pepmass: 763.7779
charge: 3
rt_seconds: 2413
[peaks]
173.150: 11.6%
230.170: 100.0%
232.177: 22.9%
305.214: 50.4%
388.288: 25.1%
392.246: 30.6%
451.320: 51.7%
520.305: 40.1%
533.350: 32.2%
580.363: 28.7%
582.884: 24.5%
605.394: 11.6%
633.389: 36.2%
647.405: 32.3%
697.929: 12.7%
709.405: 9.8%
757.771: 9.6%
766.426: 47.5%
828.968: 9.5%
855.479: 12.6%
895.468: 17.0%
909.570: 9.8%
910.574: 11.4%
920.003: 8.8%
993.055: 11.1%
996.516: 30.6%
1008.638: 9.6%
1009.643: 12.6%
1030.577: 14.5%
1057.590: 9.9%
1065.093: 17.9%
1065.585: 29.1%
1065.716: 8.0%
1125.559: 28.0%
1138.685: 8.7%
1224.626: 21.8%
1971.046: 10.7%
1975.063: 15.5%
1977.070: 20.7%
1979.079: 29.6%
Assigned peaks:
451.320  y1
305.214  intact tag
766.426  y4
520.305  b2
633.389  b3
647.405  b6++
533.350  b4++
996.516  y6
392.246  b1
580.363  y2
1125.559  y7
582.884  b5++
1224.626  y8
895.468  y5
697.929  b7++
855.479  b10++
605.394  a3
709.405  y3
757.771  prec-H2O+++
828.968  y9++
920.003  b11++
Top hit: [+304.2071]-SQIK[+304.2071]VETEGEEK[+304.2071]
Match confidence: 99%
Modified residues: a TMTpro tag on the N-terminus, a TMTpro tag on K4 and a TMTpro tag on K12
Elemental formula: C81[13C]21H172N18[15N]6O33
Calculated mass: 2288.3045 Da
Error: +3.2 ppm
Share of listed intensity explained: 59%
Precursor neutral mass: 2288.312 Da
Residues the ladder does not order: none

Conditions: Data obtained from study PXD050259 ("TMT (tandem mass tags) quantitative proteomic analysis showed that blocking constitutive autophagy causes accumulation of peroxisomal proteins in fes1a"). Sample: Arabidopsis thaliana. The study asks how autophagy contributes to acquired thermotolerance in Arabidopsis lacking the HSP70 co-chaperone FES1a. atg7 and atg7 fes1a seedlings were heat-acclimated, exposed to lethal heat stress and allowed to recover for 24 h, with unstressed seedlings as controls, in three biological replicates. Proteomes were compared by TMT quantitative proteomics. The sample: material: seedlings; medium: MS solid medium. Proteins were subjected to digestion with trypsin. Mass spectrometer Q Exactive HF, fragmentation HCD.